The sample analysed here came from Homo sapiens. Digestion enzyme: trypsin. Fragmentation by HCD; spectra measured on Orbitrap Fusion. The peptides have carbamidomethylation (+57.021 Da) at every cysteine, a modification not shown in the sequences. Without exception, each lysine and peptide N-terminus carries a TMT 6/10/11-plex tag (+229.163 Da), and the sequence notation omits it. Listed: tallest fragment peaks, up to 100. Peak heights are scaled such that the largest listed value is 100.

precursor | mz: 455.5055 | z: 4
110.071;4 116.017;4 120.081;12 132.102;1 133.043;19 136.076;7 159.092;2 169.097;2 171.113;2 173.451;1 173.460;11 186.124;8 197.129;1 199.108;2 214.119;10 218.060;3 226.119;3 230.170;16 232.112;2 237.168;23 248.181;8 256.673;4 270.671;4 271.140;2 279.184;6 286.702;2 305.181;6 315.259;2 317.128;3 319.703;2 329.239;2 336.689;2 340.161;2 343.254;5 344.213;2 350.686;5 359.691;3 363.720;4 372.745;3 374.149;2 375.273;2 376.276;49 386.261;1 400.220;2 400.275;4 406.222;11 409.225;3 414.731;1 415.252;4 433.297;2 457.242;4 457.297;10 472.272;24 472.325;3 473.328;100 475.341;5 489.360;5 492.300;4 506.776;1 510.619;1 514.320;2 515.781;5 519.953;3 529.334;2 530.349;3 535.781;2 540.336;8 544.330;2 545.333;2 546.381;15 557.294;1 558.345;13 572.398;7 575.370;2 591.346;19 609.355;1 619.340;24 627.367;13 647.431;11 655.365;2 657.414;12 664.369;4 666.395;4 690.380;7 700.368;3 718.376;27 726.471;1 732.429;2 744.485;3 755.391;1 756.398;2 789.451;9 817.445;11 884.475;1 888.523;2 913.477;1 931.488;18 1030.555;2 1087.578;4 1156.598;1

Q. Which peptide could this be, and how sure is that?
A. {"LGGTCVNVGCVPK": "99%"}

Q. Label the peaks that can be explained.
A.
473.328	y2
376.276	y1
718.376	b5
237.168	y2(2+)
133.043	immonium C(cam)
931.488	b7
230.170	cleaved tag
558.345	b4
817.445	b6
214.119	int. VN
457.297	b3
789.451	y5
186.124	int. VN-28
540.336	b4-18
572.398	y3
690.380	a5
343.254	b1
400.275	b2
1087.578	b9
218.060	int. GC
317.128	int. VGC
530.349	a4
700.368	b5-18
271.140	int. NVG
1030.555	b8
374.149	int. CVN
888.523	y6
732.429	y4
315.259	a1
286.702	y3(2+)
913.477	b7-18
197.129	int. VP

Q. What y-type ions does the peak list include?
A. y1, y2, y3, y4, y5 and y6.